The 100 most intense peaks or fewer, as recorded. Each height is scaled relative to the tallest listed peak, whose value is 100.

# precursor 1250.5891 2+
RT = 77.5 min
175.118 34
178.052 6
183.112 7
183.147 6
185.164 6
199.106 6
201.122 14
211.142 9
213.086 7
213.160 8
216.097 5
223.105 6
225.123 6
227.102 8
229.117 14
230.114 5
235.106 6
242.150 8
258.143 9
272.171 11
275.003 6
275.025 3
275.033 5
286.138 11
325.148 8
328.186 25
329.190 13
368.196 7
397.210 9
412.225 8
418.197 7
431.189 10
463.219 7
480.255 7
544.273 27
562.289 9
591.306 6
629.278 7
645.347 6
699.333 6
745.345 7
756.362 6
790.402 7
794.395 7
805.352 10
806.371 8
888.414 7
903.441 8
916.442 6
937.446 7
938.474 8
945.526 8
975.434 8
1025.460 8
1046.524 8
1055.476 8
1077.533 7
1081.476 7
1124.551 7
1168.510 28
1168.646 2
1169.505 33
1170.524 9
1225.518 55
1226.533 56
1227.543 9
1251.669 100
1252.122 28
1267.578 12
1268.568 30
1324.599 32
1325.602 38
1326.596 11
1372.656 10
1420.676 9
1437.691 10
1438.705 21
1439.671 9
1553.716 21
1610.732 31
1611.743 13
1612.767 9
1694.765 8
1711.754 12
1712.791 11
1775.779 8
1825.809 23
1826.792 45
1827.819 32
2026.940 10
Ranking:
* IDVFSIDTGDIVGSFE[Carbamidomethyl]TC[Carbamidomethyl]NTPR, 0.35
Precursor neutral mass: 2499.164 Da
Assignments:
ion	m/z
y10	1225.518
y11 13C	1325.602
y1	175.118
y9 13C	1169.505
y11	1324.599
y9	1168.510
b5-H2O	544.273
b3	328.186
y16	1825.809
b2	229.117
a2	201.122
y2	272.171
internal-GDI	286.138
y11 13C2	1326.596
y12	1437.691
y14²⁺	805.352
b5	562.289
y12-NH3	1420.676
y8	1081.476
y5-H2O	629.278
internal-FSID	463.219
b7	790.402

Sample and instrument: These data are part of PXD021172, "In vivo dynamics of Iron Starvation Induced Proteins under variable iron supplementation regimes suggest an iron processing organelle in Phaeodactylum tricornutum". Sample: Phaeodactylum tricornutum. Recorded for this sample: material: cells. The proteins underwent trypsin digestion. Data were collected on Q Exactive Plus.